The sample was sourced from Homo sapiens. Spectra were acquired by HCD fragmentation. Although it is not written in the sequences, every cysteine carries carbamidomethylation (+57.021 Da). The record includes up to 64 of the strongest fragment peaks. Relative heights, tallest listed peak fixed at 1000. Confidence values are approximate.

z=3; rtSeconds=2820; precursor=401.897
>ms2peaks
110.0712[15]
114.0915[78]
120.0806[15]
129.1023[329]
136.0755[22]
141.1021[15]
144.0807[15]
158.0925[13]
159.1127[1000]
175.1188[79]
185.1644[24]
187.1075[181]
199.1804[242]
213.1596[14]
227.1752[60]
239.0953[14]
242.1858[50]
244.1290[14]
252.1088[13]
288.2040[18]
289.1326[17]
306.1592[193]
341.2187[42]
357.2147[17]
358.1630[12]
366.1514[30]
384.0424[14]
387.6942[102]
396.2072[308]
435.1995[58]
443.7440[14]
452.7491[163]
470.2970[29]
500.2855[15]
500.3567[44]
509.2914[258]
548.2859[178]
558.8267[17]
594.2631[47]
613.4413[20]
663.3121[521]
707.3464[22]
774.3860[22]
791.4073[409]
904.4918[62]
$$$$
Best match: SVLLKDLEMR
Confidence: 99%
Mods: none
Formula: C52H94N14O16S
Calculated mass: 1202.6693 Da
Explained intensity: 84%
Cleavages seen: 9 of 9
Source protein: COP9 signalosome complex subunit 7b (COPS7B, Q9H9Q2)
Residues: 114-123
Neutral mass: 1202.669 Da
Stretches of unproven order: none
Peak identities:
159.1127	a(2)
663.3121	y(5)
791.4073	y(6)
396.2072	y(6)++
509.2914	y(8)++
199.1804	internal LL-CO
306.1592	y(2)
187.1075	b(2)
548.2859	y(4)
452.7491	y(7)++
387.6942	y(6)-NH3++
175.1188	y(1)
904.4918	y(7)
227.1752	internal LL
435.1995	y(3)
242.1858	internal LK
470.2970	internal LLKD
185.1644	internal VL-CO
774.3860	y(6)-NH3
289.1326	y(2)-NH3
357.2147	internal LKD
558.8267	y(9)++
500.2855	y(8)-H2O++
244.1290	internal KD
213.1596	internal VL
443.7440	y(7)-H2O++
158.0925	y(1)-NH3
358.1630	internal DLE